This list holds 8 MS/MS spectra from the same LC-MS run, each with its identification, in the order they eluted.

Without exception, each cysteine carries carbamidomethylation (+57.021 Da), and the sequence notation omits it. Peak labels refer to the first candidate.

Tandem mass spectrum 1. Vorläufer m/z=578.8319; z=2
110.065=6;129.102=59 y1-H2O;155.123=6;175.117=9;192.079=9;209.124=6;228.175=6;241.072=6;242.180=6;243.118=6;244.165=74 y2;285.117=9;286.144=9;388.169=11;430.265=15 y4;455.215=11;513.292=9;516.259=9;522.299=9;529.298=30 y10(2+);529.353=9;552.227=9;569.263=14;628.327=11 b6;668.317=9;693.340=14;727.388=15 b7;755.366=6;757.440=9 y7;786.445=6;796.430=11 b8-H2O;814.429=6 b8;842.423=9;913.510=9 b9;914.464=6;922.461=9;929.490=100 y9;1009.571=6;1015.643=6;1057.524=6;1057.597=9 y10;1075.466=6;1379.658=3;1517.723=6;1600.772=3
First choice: VKGDLDVSVPK (confidence 0.99)
Chemical formula: C51H89N13O17 | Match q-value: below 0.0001 | Residues whose order the peaks leave open: G3-D4, L5-D6, P10-K11

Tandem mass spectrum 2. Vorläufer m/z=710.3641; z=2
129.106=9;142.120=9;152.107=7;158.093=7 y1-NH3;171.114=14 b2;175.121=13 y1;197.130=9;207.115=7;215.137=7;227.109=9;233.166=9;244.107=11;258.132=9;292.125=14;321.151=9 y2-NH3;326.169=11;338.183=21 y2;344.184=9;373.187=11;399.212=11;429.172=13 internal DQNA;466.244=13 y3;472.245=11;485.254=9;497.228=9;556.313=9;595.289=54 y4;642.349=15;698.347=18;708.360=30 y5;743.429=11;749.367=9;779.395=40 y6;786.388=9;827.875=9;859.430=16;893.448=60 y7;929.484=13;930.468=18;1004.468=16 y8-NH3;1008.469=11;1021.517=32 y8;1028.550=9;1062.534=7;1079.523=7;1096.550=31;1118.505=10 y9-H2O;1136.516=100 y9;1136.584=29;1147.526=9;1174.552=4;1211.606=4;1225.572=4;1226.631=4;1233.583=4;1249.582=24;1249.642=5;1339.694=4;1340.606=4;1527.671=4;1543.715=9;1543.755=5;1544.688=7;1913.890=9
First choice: GLIDQNAIEQYR (confidence 0.99)
Chemical formula: C61H98N18O21 | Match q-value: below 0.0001 | Residues whose order the peaks leave open: G1-L2

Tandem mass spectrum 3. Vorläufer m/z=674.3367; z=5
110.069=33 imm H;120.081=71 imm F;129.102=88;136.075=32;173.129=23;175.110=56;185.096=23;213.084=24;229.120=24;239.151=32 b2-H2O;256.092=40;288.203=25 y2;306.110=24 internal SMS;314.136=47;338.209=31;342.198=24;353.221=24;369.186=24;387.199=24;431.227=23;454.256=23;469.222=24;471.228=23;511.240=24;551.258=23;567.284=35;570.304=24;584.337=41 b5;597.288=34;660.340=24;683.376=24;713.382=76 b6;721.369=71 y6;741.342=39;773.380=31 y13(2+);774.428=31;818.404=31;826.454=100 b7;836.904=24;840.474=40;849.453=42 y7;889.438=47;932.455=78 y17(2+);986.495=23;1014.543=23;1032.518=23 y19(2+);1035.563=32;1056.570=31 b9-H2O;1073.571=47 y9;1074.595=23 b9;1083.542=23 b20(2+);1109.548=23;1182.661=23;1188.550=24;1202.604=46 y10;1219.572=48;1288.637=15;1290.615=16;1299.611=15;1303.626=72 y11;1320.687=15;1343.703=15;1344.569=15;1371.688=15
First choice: KQVEVELFTETTVSGSSEITESHKQSMSLR (confidence 0.90)
Chemical formula: C142H235N39O53S | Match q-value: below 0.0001 | Residues whose order the peaks leave open: K1-V5, F8-T9, E10-T11, T12-V13, S14-S17, E18-I19, S22-H23, Q25-S28, L29-R30

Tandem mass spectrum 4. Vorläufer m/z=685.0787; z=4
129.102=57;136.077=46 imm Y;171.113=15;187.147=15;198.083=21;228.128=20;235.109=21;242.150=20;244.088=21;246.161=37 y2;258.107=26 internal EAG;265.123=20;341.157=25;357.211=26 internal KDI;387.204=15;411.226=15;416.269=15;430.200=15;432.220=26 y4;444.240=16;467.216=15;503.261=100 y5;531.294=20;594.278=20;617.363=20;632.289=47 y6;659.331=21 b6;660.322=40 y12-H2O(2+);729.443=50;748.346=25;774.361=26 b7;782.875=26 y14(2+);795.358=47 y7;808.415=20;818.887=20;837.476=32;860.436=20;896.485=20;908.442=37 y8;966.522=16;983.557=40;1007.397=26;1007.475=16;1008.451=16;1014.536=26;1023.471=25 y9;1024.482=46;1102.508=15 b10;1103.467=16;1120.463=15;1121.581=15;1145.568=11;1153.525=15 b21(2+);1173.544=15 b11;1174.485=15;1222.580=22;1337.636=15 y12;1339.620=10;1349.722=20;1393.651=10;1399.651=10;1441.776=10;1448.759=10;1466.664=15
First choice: DQSTKVDEAQAVQDAKDIYEAGEAR (confidence 0.99)
Chemical formula: C113H181N33O46 | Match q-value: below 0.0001 | Residues whose order the peaks leave open: D1-V6, E8-Q10, V12-Q13, D14-K16, G22-E23, A24-R25

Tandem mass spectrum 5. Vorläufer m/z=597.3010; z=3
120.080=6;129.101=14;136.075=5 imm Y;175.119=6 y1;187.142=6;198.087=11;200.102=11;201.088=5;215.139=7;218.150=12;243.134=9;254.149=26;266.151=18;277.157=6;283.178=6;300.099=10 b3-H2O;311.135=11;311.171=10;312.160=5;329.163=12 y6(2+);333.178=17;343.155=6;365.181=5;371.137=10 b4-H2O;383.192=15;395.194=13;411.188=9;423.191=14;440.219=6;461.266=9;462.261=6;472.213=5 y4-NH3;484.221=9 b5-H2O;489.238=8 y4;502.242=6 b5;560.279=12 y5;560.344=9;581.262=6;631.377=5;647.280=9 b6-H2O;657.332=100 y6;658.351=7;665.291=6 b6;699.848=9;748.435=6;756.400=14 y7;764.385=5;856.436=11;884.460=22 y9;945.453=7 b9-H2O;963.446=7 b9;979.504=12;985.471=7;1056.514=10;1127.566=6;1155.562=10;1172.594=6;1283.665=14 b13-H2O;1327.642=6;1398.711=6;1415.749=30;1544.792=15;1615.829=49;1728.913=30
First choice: EGMALYLQGAVPANAER (confidence 0.99)
Chemical formula: C77H124N22O25S | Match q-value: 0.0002 | Residues whose order the peaks leave open: E1-L5, L7-Q8, N14-E16

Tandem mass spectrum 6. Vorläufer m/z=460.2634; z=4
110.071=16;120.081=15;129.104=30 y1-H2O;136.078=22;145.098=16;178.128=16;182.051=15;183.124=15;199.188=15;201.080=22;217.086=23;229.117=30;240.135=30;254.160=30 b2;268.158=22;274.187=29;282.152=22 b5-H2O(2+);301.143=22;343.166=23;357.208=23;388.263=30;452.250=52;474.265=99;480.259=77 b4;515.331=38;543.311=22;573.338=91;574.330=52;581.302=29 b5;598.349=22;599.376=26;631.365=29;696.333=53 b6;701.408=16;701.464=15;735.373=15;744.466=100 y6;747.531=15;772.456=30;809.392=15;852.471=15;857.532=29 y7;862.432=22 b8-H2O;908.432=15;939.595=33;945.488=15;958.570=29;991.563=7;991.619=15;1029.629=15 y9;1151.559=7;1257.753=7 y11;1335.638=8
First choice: RPPETDLATLIDKLQK (confidence 0.90)
Chemical formula: C81H140N22O26 | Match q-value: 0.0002 | Residues whose order the peaks leave open: R1-P2, P3-E4, A8-T9, I11-K16

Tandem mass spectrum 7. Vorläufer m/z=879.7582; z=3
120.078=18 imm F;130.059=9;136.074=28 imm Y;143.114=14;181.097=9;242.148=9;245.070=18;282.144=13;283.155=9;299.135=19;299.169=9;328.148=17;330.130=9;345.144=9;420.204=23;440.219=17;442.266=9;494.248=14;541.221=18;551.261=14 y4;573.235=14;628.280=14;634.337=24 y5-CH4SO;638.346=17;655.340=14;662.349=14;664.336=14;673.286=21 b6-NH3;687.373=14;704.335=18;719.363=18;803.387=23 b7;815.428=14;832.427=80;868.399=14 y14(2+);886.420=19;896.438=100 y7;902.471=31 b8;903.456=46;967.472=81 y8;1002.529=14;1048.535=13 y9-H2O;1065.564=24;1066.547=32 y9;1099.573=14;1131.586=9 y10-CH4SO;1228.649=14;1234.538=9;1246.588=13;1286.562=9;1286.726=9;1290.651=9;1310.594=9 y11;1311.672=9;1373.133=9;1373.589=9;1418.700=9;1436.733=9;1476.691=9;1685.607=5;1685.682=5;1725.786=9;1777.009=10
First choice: VSM[Oxidation]ENILVYYVDEVAPTFTM[Oxidation]QR (confidence 0.90)
Chemical formula: C117H181N27O38S2 | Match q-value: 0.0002 | Residues whose order the peaks leave open: V1-L7, Y9-V11, D12-E13, P16-F18, T19-R22

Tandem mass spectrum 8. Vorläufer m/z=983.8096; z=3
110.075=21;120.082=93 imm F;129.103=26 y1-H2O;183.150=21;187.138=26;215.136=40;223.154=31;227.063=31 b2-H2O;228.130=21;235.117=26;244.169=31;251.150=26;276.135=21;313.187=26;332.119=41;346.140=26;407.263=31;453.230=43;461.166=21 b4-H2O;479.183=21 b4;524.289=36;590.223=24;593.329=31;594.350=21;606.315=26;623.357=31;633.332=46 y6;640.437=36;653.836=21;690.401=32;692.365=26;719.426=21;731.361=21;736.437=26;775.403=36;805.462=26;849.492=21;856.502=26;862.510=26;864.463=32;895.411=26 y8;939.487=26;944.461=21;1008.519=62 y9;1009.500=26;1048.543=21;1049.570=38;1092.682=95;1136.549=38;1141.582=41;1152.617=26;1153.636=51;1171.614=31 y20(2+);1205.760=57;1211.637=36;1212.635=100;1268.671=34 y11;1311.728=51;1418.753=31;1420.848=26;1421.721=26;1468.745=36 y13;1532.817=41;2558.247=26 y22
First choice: [Acetyl]-SDFSEDQILEFKEAFLLFDRTGDGK (confidence 0.90)
Chemical formula: C133H197N31O45 | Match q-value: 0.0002 | Residues whose order the peaks leave open: S1-F3, D6-K12, E13-A14, F15-L16, F18-D19, R20-K25

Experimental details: organism=Cyprinus carpio. The sample: material: skin mucus; treatment: non-exposed control; group: non-exposed control. The protein sample was treated with trypsin for digestion. MS used: TripleTOF 5600.